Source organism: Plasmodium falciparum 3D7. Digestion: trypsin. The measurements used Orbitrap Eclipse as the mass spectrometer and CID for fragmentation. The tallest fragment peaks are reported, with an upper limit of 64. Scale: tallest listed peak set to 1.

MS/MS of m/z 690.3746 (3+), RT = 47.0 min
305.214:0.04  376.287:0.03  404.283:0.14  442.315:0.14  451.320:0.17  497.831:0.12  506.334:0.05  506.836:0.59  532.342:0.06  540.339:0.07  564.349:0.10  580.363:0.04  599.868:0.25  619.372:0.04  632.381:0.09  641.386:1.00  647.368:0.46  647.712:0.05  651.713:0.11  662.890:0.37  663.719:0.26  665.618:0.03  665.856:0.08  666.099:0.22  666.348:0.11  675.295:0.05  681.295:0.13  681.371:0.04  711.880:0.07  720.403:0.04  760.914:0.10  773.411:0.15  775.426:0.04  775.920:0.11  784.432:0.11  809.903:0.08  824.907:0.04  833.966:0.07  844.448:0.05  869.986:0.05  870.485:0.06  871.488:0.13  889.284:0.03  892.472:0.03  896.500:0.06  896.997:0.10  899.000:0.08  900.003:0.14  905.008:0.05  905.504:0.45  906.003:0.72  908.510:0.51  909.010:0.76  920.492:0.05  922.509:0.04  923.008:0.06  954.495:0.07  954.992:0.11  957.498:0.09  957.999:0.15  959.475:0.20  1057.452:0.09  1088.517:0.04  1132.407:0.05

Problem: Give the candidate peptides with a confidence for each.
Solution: (tmtpro)-VQDGS(ph)ADEK(tmtpro)K(tmtpro)
Confidence in the match: 99%

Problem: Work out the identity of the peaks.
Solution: y1 (451.32); y2(2+) (442.32); y3(2+) (506.84); y4(2+) (564.35); y5(2+) (599.87); y7(2+) (711.88); b1 (404.28); b2 (532.34); b3 (647.37); b7 (1057.45); b9(2+) (809.90); y3-H2O(2+) (497.83); y7-H3PO4(2+) (662.89); y8-H3PO4(2+) (720.40); y9-H3PO4(2+) (784.43); y9-NH3(2+) (824.91); b5-H3PO4 (773.41); b6-H3PO4 (844.45); b7-H3PO4 (959.48); b8-H3PO4 (1088.52); b9-H3PO4(2+) (760.91); a1 (376.29); a3 (619.37); intact tag (305.21)

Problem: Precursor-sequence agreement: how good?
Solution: Calculation gives m/z 690.3747, hence an error of -0.2 ppm.